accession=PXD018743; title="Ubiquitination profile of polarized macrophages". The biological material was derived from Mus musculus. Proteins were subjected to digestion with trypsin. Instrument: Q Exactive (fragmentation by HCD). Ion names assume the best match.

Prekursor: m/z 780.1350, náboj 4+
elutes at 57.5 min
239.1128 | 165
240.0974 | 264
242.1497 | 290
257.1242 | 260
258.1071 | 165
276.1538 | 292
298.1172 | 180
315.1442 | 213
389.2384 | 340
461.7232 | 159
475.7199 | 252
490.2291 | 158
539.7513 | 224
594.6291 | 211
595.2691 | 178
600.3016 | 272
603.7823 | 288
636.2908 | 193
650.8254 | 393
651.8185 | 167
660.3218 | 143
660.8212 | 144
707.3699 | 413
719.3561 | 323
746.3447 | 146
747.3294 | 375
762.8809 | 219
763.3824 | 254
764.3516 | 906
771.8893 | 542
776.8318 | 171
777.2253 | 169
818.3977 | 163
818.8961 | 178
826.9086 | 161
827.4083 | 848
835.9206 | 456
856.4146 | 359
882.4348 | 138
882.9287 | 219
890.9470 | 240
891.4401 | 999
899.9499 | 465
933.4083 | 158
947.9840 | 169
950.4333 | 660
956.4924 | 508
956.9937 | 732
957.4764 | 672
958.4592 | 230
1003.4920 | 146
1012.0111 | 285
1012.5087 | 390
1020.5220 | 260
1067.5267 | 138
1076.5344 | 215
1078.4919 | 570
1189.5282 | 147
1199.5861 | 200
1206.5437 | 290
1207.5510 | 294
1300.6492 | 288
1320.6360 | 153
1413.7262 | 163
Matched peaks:
* 276.1538 = y2 +EK
* 389.2384 = y3 +I
* 719.3561 = y6 +SQD
* 856.4146 = y7 +H
* 957.4764 = y8 +T
* 1199.5861 = y9 +K(gg)
* 600.3016 = y9 2+
* 1300.6492 = y10 +T
* 650.8254 = y10 2+
* 1413.7262 = y11 +L
* 707.3699 = y11 2+
* 771.8893 = y12 2+ +E
* 835.9206 = y13 2+ +Q
* 899.9499 = y14 2+ +Q
* 956.4924 = y15 2+ +L
* 1020.5220 = y16 2+ +Q
* 636.2908 = b5
* 764.3516 = b6 +Q
* 950.4333 = b7 +W
* 475.7199 = b7 2+
* 1078.4919 = b8 +Q
* 539.7513 = b8 2+
* 1206.5437 = b9 +Q
* 603.7823 = b9 2+
* 660.3218 = b10 2+ +L
* 762.8809 = y12-H2O 2+
* 763.3824 = y12-NH3 2+
* 826.9086 = y13-H2O 2+
* 827.4083 = y13-NH3 2+
* 890.9470 = y14-H2O 2+
* 891.4401 = y14-NH3 2+
* 947.9840 = y15-NH3 2+
* 1012.0111 = y16-NH3 2+
* 490.2291 = b4-NH3
* 746.3447 = b6-H2O
* 747.3294 = b6-NH3
* 933.4083 = b7-NH3
* 1189.5282 = b9-NH3
* 595.2691 = b9-NH3 2+
* 651.8185 = b10-NH3 2+
* 239.1128 = int TH
* 240.0974 = int EQ-H2O
* 242.1497 = int QL
* 257.1242 = int QQ
* 258.1071 = int EQ
* 315.1442 = int QW
* 660.8212 = b10 2+ 13C
* 956.9937 = y15 2+ 13C
* 1012.5087 = y16-NH3 2+ 13C
* 1207.5510 = b9 13C
Proposed sequence: KTYNEQWQQLQQELTK(gg)THSQDIEK (99%)
Chemical formula: C134H209N39O47
Calculated mass: 3116.5163 Da
Mass error: -1.7 ppm
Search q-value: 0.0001
Organism: Mus musculus
Measured neutral mass: 3116.511 Da